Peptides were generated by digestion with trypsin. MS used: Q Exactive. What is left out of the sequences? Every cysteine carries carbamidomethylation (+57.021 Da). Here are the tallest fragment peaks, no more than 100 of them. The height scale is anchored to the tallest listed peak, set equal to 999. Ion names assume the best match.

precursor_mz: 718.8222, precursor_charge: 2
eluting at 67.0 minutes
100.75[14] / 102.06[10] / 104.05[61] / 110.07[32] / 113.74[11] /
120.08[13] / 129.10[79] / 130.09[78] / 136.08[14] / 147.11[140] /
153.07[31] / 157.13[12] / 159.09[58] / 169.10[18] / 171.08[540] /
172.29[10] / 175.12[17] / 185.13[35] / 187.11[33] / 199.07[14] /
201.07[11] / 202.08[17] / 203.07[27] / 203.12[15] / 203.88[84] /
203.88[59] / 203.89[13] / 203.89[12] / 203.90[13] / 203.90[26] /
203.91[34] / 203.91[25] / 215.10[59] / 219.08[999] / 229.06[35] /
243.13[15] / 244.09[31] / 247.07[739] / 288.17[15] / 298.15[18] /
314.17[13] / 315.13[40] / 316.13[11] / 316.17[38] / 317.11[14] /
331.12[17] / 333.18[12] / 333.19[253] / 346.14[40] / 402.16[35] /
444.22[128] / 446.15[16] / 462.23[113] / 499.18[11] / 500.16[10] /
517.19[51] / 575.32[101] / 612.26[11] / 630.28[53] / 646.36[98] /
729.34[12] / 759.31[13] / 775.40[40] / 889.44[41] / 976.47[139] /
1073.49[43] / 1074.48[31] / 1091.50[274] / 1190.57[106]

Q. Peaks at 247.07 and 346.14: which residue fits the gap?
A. They sit 99.07 apart, and that matches valine (V) (residue mass 99.07).

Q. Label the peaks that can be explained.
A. 147.11 [y1 +K], 333.19 [y2 +W], 462.23 [y3 +E], 575.32 [y4 +L], 646.36 [y5 +A], 775.40 [y6 +E], 889.44 [y7 +N], 976.47 [y8 +S], 1091.50 [y9 +D], 1190.57 [y10 +V], 247.07 [b2 +DM], 346.14 [b3 +V], 129.10 [y1-H2O], 130.09 [y1-NH3], 316.17 [y2-NH3], 444.22 [y3-H2O], 1073.49 [y9-H2O], 1074.48 [y9-NH3], 229.06 [b2-H2O], 219.08 [a2], 157.13 [int. AL-CO], 185.13 [int. AL], 187.11 [int. VD-CO], 202.08 [int. SN], 203.07 [int. DS], 215.10 [int. VD], 243.13 [int. LE], 244.09 [int. NE], 314.17 [int. EAL], 315.13 [int. NEA], 316.13 [int. EW], 317.11 [int. DSN], 331.12 [int. SNE], 402.16 [int. SNEA], 446.15 [int. DSNE], 102.06 [E immonium], 104.05 [M immonium], 159.09 [W immonium]

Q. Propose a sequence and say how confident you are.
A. DMVDSNEALEWK, 99%